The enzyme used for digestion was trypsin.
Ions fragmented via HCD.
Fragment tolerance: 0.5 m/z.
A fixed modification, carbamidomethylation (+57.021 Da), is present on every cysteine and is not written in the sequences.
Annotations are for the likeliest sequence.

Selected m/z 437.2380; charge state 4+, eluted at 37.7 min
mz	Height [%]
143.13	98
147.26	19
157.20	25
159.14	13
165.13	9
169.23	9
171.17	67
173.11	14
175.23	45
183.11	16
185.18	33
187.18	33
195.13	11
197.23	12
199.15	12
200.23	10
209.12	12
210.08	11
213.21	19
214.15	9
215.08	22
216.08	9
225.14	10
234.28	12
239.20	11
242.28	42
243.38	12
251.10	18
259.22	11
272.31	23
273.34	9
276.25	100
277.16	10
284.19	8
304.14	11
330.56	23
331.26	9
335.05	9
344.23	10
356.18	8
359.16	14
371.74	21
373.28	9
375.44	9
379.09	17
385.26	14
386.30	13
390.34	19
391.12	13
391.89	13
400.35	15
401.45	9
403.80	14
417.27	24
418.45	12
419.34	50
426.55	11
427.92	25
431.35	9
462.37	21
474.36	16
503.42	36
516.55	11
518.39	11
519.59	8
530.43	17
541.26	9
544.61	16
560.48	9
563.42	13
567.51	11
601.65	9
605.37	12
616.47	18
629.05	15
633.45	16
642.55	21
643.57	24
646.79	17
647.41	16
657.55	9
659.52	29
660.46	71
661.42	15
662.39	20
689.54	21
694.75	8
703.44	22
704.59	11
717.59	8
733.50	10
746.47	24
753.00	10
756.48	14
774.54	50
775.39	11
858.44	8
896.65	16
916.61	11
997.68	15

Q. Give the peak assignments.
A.
m/z 175.23: y_1+
m/z 276.25: y_2+
m/z 462.37: y_4+
m/z 563.42: y_5+
m/z 660.46: y_6+
m/z 896.65: y_8+
m/z 997.68: y_9+
m/z 703.44: y_13++
m/z 753.00: y_14++
m/z 171.17: b_2+
m/z 242.28: b_3+
m/z 375.44: b_8++
m/z 157.20: y_1-H2O+
m/z 259.22: y_2-NH3+
m/z 143.13: a_2+
m/z 661.42: y_6+ isotope

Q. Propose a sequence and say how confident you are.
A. VAAVIGTHTHVPTADTR (high)

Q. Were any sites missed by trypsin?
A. Missed cleavages: none.

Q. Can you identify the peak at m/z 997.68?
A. The signal at m/z 997.68 is annotated y_9+: the last 9 residues (THVPTADTR), charge 1+.